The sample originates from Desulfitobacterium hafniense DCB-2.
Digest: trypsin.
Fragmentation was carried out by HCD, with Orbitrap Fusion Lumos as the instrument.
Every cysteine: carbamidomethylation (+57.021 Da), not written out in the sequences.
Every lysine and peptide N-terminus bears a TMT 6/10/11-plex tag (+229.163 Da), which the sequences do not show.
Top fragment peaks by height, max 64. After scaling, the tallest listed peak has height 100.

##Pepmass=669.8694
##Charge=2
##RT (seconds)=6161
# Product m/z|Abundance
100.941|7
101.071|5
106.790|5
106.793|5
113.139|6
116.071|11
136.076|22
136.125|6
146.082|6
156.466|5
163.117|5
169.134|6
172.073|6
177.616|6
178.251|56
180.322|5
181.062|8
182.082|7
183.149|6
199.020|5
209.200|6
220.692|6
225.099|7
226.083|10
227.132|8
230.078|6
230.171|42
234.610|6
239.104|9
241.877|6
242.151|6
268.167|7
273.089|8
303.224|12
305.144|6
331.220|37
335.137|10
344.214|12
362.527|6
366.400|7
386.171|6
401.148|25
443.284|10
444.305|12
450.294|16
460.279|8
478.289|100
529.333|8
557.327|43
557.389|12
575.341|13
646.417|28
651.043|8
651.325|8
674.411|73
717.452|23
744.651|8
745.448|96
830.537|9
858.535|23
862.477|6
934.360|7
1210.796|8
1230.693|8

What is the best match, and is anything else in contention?
#1 TFPVALQNGY | 0.99

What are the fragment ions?
101.071 imm(Q) | 136.076 imm(Y) | 172.073 internal-NG | 182.082 y1 | 230.171 intact tag | 239.104 y2 | 242.151 internal-LQ | 268.167 internal-PVA | 303.224 a1 | 331.220 b1 | 335.137 y3-H2O | 450.294 a2 | 460.279 b2-H2O | 478.289 b2 | 557.327 b3-H2O | 575.341 b3 | 646.417 a4 | 674.411 b4 | 717.452 a5 | 745.448 b5 | 830.537 a6 | 858.535 b6

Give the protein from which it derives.
ResB family protein (Dhaf_3358, B8G2M6), residues 282 to 291.

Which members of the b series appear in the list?
b1, b2, b3, b4, b5 and b6.

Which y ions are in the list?
y1 and y2.

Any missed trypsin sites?
Missed cleavages: none.